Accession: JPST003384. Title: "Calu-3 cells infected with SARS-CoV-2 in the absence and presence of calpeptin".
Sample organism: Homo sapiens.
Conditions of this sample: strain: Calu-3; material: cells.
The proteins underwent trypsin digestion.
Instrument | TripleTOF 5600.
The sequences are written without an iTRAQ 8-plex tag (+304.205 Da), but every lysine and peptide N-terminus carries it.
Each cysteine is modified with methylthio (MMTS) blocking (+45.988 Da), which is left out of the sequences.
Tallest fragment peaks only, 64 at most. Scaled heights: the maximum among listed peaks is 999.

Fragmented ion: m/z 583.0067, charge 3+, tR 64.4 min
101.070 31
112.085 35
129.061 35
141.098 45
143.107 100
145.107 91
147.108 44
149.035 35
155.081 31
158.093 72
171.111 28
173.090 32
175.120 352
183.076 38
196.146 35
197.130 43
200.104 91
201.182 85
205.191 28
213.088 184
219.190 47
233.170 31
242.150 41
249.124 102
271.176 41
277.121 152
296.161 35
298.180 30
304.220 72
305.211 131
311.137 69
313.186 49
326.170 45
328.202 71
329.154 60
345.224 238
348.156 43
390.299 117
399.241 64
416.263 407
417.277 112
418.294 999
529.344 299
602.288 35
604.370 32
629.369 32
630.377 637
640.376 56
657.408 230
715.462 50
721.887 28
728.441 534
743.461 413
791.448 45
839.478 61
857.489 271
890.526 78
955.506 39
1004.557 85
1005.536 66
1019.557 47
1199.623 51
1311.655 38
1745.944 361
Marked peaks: y_1 +R = 175.120, y_3 +GL = 345.224, y_4 +A = 416.263, y_5 +I = 529.344, y_6 +Q = 657.408, y_7 +A = 728.441, y_8 +E = 857.489, y_9 +F = 1004.557, b_1 +L = 418.294, b_3 +PD = 630.377, b_4 +I = 743.461, b_5 +F = 890.526, b_6 +E = 1019.557, y_1-NH3 = 158.093, y_2-NH3 = 271.176, y_3-NH3 = 328.202, y_4-NH3 = 399.241, y_6-NH3 = 640.376, y_8-H2O = 839.478, a_1 = 390.299, a_4 = 715.462, AQ internal = 200.104, PD internal = 213.088, QI internal = 242.150, FE-CO internal = 249.124, FE internal = 277.121, AQI internal = 313.186, PDI internal = 326.170, FEA internal = 348.156, Imm-Q = 101.070, Imm-R-NH3 = 112.085, intact tag = 305.211
Proposed sequence: LPDIFEAQIAGLR
Conf.: 0.99
Modified residues: only the fixed ones
Calculated mass: 1745.9983 Da
Precursor error: -0.0 ppm
Matched intensity: 77%
Bonds covered: 10 of 12
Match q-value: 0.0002
Taxon: Homo sapiens
Order not shown by the fragments: P2-D3, G11-L12